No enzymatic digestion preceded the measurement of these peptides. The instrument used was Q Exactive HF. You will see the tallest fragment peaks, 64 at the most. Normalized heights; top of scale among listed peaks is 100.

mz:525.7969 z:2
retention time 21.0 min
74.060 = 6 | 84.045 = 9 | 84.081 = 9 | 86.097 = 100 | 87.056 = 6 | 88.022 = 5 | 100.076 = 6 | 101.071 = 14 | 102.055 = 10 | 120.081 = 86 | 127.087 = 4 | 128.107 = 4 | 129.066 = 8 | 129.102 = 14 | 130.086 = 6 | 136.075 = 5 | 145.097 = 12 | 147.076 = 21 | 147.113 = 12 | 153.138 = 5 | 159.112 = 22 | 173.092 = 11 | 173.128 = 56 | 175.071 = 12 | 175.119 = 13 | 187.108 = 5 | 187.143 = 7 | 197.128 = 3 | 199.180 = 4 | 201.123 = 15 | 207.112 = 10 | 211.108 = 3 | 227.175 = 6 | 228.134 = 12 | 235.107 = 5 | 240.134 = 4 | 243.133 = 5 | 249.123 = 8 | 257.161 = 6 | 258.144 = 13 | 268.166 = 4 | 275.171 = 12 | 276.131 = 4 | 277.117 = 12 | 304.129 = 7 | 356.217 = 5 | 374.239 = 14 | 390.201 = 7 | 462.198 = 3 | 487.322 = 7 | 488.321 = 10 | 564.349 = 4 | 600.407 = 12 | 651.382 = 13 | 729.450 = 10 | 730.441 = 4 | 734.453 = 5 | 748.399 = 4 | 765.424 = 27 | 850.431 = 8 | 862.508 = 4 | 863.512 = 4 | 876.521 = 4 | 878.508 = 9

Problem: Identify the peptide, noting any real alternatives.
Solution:
  SSFELIVQK - very strong

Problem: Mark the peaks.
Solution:
147.113  y1
275.171  y2
374.239  y3
487.322  y4
600.407  y5
729.450  y6
876.521  y7
175.071  b2
129.102  y1-H2O
130.086  y1-NH3
257.161  y2-H2O
258.144  y2-NH3
304.129  b3-H2O
147.076  a2
199.180  int LI-CO
207.112  int SF-CO
227.175  int LI
228.134  int VQ
235.107  int SF
243.133  int EL
249.123  int FE-CO
277.117  int FE
356.217  int ELI
390.201  int FEL
84.045  E-H2O immonium
84.081  K-NH3 immonium
86.097  L/I immonium
101.071  Q immonium
102.055  E immonium
120.081  F immonium

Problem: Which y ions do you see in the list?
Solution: y1, y2, y3, y4, y5, y6 and y7.